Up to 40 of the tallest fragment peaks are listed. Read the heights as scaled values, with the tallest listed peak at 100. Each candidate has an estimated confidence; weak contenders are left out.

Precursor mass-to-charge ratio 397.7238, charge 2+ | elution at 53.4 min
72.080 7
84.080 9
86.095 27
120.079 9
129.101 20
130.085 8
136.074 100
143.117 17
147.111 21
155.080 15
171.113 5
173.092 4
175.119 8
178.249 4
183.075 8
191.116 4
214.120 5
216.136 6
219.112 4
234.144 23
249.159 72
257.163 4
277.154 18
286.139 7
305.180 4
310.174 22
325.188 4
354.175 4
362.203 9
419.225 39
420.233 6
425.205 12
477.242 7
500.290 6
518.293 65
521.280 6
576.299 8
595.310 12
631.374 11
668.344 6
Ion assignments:
| m/z | ion |
|---|---|
| 147.11 | y1 |
| 234.14 | y2 |
| 305.18 | y3 |
| 362.20 | y4 |
| 419.23 | y5 |
| 518.29 | y6 |
| 631.37 | y7 |
| 277.15 | b2 |
| 129.10 | y1-18 |
| 130.09 | y1-17 |
| 216.14 | y2-18 |
| 173.09 | y4-17^2+ |
| 249.16 | a2 |
| 214.12 | int(VGG) |
| 72.08 | Imm-V |
| 84.08 | Imm-K-17 |
| 86.10 | Imm-L/I |
| 136.07 | Imm-Y |
Sequence: YLVGGASK, 99%
Modified residues: none
Calculated mass: 793.4334 Da
Error: -0.4 ppm
Intensity explained: 72%
Cleavages seen: 7 of 7
Residues the ladder does not order: none

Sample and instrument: Sample conditions: organism: Saccharomyces cerevisiae. Enzyme used for proteolysis: trypsin. Fragment ions were generated by HCD.